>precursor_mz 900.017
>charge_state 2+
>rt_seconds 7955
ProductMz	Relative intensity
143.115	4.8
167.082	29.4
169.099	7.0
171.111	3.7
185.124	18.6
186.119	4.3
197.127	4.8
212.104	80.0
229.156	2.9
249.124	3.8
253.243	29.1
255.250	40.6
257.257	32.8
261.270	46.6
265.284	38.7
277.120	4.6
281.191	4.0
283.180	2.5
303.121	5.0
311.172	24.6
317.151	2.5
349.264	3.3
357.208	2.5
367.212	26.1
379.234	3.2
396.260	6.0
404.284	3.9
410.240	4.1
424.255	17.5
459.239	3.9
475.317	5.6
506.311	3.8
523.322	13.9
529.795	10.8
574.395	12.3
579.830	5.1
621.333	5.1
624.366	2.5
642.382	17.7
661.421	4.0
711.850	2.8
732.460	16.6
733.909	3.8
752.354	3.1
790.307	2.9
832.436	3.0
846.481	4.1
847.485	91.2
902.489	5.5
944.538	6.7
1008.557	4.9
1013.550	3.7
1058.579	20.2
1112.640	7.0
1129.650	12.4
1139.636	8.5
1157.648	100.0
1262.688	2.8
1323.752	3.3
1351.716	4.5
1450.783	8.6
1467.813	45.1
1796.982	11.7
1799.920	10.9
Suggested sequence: [TMTpro]-VAVSADPNVPNVIVT (almost certain, 99%)
Source protein: Rho GDP-dissociation inhibitor 1 (Arhgdia, G3GXB0)
Position in protein: 59-73
Protein's organism: Cricetulus griseus
Measured neutral mass: 1798.019 Da
Cleavage: one end was not made by the enzyme
Order taken from the database: V3-S4, P10-V12, I13-T15
Explained peaks: int PNV = 311.172, b1 = 404.284, int VPNV = 410.240, int PNVI = 424.255, b2 = 475.317, int PNVIV = 523.322, int PNVPNV = 621.333, y6-H2O = 624.366, y6 = 642.382, b4 = 661.421, b5 = 732.460, b6 = 847.485, b7 = 944.538, b8 = 1058.579, a9 = 1129.650, b9-H2O = 1139.636, b9 = 1157.648, b11-NH3 = 1351.716, b12-NH3 = 1450.783, b12 = 1467.813

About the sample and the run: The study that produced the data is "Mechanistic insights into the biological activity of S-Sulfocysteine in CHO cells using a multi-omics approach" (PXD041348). The biological material was derived from Cricetulus griseus. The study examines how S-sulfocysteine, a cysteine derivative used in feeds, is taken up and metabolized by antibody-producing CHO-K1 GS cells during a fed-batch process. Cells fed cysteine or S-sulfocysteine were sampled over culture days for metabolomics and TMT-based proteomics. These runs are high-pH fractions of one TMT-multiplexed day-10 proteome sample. Proteins were digested with trypsin. Source instrument: timsTOF Pro.